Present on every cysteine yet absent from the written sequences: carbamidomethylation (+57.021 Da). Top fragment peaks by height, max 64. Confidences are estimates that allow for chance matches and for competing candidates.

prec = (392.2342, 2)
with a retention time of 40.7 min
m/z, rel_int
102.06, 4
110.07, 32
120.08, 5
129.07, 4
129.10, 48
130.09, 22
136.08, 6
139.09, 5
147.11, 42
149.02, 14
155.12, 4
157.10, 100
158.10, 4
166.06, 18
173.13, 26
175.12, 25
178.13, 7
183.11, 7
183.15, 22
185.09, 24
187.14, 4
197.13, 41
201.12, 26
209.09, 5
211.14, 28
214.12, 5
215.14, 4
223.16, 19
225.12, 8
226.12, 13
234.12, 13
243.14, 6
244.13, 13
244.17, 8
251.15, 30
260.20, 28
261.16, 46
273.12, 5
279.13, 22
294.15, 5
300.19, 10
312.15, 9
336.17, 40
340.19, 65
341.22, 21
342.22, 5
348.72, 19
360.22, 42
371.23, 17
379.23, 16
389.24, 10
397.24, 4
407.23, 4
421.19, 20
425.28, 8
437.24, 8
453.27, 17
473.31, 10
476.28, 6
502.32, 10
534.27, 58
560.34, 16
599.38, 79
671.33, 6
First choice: SPPLEIK - 0.99
Theoretical neutral mass: 782.4538 Da; Precursor mass error: +0.1 ppm; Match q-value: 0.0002; From protein: Sphingomyelin synthase-related protein 1 (SAMD8, Q96LT4); Residues: 54-60
Ion assignments: Imm-E = 102.06; y1-H2O = 129.10; y1-NH3 = 130.09; y1 = 147.11; a2 = 157.10; b2 = 185.09; y2 = 260.20; y5++ = 300.19; int PLE = 340.19; y6++ = 348.72; y3-H2O = 371.23; y3 = 389.24; int PPLE = 437.24; int PLEI = 453.27; y4 = 502.32; y5 = 599.38

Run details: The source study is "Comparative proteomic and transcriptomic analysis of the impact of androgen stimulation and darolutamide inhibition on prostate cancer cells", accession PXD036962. Derived from Homo sapiens. The sample: strain: VCaP; material: prostate cancer cell line. Proteolytic enzyme: trypsin. Instrument: Q Exactive Plus; fragmentation: HCD.